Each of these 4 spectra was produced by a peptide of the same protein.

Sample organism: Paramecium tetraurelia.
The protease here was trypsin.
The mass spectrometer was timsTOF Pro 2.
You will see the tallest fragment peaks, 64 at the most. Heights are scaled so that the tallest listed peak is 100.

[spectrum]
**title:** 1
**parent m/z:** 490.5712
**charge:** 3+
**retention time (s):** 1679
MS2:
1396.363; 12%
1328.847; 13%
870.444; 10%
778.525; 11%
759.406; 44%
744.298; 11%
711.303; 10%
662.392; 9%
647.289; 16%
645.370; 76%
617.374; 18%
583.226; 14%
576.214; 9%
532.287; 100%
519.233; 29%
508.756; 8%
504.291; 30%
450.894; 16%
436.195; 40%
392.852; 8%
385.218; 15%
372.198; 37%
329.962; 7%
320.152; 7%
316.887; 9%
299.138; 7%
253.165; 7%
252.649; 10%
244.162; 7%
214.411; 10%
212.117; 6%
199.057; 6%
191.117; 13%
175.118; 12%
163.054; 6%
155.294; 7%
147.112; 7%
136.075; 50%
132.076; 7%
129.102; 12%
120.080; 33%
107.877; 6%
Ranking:
  IRDFLNQM(+15.99)NM(+15.99)R, probability 0.99
Fragment ions:
175.12: y(1)
436.20: y(3)
583.23: y(4)
711.30: y(5)
385.22: b(3)
532.29: b(4)
645.37: b(5)
759.41: b(6)
372.20: y(3)-64
519.23: y(4)-64
647.29: y(5)-64
253.17: b(2)-17
870.44: b(7)-17
508.76: b(8)-18^2+
504.29: a(4)
617.37: a(5)
120.08: imm F

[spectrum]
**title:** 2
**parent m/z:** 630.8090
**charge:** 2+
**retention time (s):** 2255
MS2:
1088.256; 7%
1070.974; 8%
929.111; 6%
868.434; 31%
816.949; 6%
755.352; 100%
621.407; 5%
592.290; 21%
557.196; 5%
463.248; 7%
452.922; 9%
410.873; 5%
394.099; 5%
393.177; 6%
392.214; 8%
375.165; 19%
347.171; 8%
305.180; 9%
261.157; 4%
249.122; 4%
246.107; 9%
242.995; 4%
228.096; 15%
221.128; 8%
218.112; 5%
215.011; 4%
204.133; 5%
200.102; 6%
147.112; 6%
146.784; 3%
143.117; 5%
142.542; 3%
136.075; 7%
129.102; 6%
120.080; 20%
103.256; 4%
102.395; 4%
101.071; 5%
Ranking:
  SGTFIYEASTGK, probability 0.99
Fragment ions:
147.11: y(1)
204.13: y(2)
305.18: y(3)
392.21: y(4)
463.25: y(5)
592.29: y(6)
755.35: y(7)
868.43: y(8)
246.11: b(3)
393.18: b(4)
129.10: y(1)-18
228.10: b(3)-18
375.17: b(4)-18
218.11: a(3)
221.13: int(TF-28)
249.12: int(TF)
261.16: int(FI)
120.08: imm F
136.08: imm Y

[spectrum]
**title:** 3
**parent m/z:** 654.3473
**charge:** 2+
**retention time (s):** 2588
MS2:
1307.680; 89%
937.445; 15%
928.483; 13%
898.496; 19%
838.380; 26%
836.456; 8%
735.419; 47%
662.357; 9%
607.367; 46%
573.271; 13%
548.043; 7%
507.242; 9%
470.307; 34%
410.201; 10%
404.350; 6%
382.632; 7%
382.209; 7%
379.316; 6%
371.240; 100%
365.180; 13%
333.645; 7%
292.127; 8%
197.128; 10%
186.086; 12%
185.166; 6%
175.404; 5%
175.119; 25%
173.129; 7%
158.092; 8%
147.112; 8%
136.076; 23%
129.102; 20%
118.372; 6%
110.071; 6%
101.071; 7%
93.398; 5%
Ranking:
  (-17.03)-QLANYQHVPVR, probability 0.99
Fragment ions:
175.12: y(1)
371.24: y(3)
470.31: y(4)
607.37: y(5)
735.42: y(6)
898.50: y(7)
410.20: b(4)
573.27: b(5)
838.38: b(7)
937.45: b(8)
158.09: y(1)-17
197.13: a(2)
382.21: a(4)
1307.68: precursor
186.09: int(AN)
292.13: int(YQ)
101.07: imm Q
110.07: imm H
136.08: imm Y

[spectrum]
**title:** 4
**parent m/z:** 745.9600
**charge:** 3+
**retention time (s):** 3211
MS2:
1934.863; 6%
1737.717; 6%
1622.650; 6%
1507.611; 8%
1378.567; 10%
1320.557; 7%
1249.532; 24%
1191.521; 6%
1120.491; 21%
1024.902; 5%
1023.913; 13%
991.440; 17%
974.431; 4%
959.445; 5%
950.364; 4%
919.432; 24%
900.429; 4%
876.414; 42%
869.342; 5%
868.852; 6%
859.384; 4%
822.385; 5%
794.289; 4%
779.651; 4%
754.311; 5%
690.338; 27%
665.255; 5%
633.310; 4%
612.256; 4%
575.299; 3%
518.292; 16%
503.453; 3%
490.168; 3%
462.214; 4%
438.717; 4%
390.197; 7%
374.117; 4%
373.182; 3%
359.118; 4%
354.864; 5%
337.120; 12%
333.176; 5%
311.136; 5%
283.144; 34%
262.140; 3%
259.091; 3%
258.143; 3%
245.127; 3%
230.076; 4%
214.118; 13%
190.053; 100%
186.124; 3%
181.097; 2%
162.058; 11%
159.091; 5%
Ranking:
  (+42.01)-M(+15.99)FYNDEEEEDWGDKNEK, probability 0.99
Fragment ions:
390.20: y(3)
518.29: y(4)
633.31: y(5)
690.34: y(6)
876.41: y(7)
438.72: y(7)^2+
991.44: y(8)
1120.49: y(9)
1249.53: y(10)
1378.57: y(11)
1507.61: y(12)
754.31: y(12)^2+
1622.65: y(13)
868.85: y(14)^2+
950.36: y(15)^2+
1023.91: y(16)^2+
190.05: b(1)
337.12: b(2)
258.14: y(2)-18
859.38: y(7)-17
974.43: y(8)-17
665.26: b(5)-64
162.06: a(1)
230.08: int(ND)
259.09: int(EE)
283.14: int(FY-28)
311.14: int(FY)
359.12: int(NDE)
374.12: int(DEE)
159.09: imm W

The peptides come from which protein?
PiggyBac transposable element-derived protein domain-containing protein (GSPATT00016627001, A0DFJ7).

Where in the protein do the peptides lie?
MFYNDEEEEDWGDKNEK (1-17), QLANYQHVPVR (68-78), SGTFIYEASTGK (115-126), IRDFLNQMNMR (377-387).

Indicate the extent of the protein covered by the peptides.
In residues: 51 of 1065, or 5%.